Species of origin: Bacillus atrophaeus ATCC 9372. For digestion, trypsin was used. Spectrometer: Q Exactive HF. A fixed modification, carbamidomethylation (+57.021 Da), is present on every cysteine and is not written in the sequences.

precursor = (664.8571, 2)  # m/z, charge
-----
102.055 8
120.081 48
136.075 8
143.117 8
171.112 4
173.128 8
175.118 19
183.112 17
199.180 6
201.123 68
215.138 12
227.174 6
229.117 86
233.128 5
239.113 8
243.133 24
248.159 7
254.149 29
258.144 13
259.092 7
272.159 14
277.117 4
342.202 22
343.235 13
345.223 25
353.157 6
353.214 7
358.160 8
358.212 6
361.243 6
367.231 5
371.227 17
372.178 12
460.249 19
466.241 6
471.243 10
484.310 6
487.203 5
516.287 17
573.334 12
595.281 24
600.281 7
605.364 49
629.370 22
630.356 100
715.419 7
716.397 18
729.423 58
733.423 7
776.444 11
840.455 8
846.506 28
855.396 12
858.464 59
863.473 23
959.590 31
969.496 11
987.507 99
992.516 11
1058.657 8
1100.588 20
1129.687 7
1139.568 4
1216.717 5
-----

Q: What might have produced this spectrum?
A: DLIEEVGLDAVR 0.99

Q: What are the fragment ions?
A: 630.36 is y6; 987.51 is y9; 229.12 is b2; 201.12 is a2; 858.46 is y8; 729.42 is y7; 345.22 is y3; 243.13 is internal-IE; 342.20 is b3; 1100.59 is y10; 175.12 is y1; 460.25 is y4; 215.14 is internal-IE-CO; 372.18 is internal-IEE; 573.33 is y5; 969.50 is y9-H2O; 471.24 is b4; 358.16 is internal-EEV; 840.46 is y8-H2O; 143.12 is internal-GL-CO; 102.06 is imm E; 600.28 is b5; 259.09 is internal-EE; 227.17 is internal-LI; 199.18 is internal-LI-CO; 171.11 is internal-GL
Probably co-isolated: ISAVLLQPFLTK (2+), giving 248.16 is y2; 272.16 is b3; 361.24 is y3; 371.23 is b4; 484.31 is b5; 605.36 is y5; 733.42 is y6; 846.51 is y7; 959.59 is y8; 1058.66 is y9; 1129.69 is y10; 1216.72 is y11